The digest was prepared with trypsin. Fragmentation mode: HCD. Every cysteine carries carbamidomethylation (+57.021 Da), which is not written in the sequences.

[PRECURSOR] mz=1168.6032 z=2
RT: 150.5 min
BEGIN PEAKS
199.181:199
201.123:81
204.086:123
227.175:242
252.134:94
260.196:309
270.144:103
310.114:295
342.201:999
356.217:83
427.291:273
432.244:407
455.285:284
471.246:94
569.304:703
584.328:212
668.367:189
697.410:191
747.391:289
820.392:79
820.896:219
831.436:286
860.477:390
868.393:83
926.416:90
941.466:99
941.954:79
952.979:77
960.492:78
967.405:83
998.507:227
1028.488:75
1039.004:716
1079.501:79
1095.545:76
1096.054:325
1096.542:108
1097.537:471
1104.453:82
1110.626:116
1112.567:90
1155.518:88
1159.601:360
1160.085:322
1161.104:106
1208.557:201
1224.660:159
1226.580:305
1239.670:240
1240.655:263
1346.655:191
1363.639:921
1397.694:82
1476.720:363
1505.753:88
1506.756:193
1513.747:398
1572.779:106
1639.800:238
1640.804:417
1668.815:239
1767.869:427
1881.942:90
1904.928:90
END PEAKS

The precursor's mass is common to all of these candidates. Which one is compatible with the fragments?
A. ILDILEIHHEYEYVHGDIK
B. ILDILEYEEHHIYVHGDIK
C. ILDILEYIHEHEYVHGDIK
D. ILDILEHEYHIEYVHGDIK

ILDILEYIHEHEYVHGDIK, choice C.

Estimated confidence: 98%
Ion assignments: y2+ +IK 260.196, y4+ +GD 432.244, y5+ +H 569.304, y6+ +V 668.367, y7+ +Y 831.436, y9+ +HE 1097.537, y10+ +E 1226.580, y11+ +H 1363.639, y12+ +I 1476.720, y13+ +Y 1639.800, y13++ 820.392, y15++ +LE 941.466, b2+ +IL 227.175, b3+ +D 342.201, b4+ +I 455.285, b6+ +LE 697.410, b7+ +Y 860.477, b9+ +IH 1110.626, b10+ +E 1239.670, b12+ +HE 1505.753, b13+ +Y 1668.815, b14+ +V 1767.869, b15+ +H 1904.928, b15++ 952.979, b17++ +GD 1039.004, b18++ +I 1095.545, y10-H2O+ 1208.557, a2+ 199.181, a4+ 427.291, p-H2O++ 1159.601, p-NH3++ 1160.085, internal HGD 310.114, internal ILE 356.217, internal DILE 471.246, y13+ M+1 1640.804